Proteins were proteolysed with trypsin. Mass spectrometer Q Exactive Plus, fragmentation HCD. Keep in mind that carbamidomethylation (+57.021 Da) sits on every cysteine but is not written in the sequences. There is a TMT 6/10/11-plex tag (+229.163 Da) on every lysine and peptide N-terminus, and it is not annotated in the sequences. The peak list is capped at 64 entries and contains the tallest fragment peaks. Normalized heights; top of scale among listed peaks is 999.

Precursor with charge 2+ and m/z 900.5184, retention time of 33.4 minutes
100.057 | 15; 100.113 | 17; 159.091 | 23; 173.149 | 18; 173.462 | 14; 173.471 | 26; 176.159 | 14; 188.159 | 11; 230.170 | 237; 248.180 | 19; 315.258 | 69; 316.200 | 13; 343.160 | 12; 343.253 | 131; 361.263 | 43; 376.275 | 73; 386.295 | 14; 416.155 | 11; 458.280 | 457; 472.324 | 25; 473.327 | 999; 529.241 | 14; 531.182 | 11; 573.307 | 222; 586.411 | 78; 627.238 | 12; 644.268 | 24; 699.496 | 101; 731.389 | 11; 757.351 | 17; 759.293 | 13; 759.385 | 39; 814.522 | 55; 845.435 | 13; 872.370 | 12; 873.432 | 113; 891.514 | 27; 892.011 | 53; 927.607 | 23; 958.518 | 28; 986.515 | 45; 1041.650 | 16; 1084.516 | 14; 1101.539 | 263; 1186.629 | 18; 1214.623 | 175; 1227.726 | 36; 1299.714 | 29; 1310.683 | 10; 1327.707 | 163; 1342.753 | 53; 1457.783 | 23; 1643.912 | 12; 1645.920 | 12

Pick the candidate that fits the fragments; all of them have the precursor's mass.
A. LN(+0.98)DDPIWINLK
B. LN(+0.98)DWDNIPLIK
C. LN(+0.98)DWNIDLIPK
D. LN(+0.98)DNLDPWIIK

Which one? C, LN(+0.98)DWNIDLIPK. Per candidate, the matched b and y ions number 7 for A, 11 for B, 19 for C and 7 for D.

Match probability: 0.99
Assignments: 159.091 (imm W), 230.170 (cleaved tag), 315.258 (a1), 343.160 (internal NID), 343.253 (b1), 376.275 (y1), 416.155 (internal DWN), 458.280 (b2), 473.327 (y2), 529.241 (internal DWNI), 531.182 (internal N(+0.98)DWN), 573.307 (b3), 586.411 (y3), 699.496 (y4), 731.389 (a4), 759.385 (b4), 814.522 (y5), 845.435 (a5), 873.432 (b5), 891.514 (prec-H2O²⁺), 892.011 (prec-NH3²⁺), 927.607 (y6), 958.518 (a6), 986.515 (b6), 1041.650 (y7), 1084.516 (b7-NH3), 1101.539 (b7), 1186.629 (a8), 1214.623 (b8), 1227.726 (y8), 1299.714 (a9), 1310.683 (b9-NH3), 1327.707 (b9), 1342.753 (y9), 1457.783 (y10)